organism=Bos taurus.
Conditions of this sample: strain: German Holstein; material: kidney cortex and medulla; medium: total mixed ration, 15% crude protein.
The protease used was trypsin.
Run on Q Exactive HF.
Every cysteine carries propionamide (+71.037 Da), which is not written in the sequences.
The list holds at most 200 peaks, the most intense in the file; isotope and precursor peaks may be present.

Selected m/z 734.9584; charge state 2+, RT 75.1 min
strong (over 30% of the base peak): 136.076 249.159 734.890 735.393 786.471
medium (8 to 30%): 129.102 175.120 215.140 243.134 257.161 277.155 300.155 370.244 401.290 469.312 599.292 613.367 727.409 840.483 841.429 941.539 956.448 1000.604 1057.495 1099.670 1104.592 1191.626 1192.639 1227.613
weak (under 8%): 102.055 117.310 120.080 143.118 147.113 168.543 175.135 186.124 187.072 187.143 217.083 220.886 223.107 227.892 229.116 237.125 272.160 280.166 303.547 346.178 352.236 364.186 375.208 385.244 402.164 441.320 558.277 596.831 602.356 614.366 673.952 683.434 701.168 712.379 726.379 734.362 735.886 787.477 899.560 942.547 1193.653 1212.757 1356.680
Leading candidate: AGKLVTLPGITSLAK [very likely]
Modifications: none
Calculated monoisotopic mass: 1467.9025 Da
Precursor error: -0.1 ppm
Matched intensity: 18%
Bonds covered: 6 of 14
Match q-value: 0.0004
Ion assignments: 147.11 (y1), 786.47 (y8), 899.56 (y9), 1000.60 (y10), 1099.67 (y11), 1212.76 (y12), 257.16 (b3), 370.24 (b4), 469.31 (b5), 129.10 (y1-18), 352.24 (b4-18), 441.32 (a5), 787.48 (y8 13C)
Likely also present: LEGLTDEINFYR [z=2] - 175.12 (y1), 243.13 (b2), 300.16 (b3), 599.29 (y4), 712.38 (y5), 956.45 (y7), 1057.50 (y8)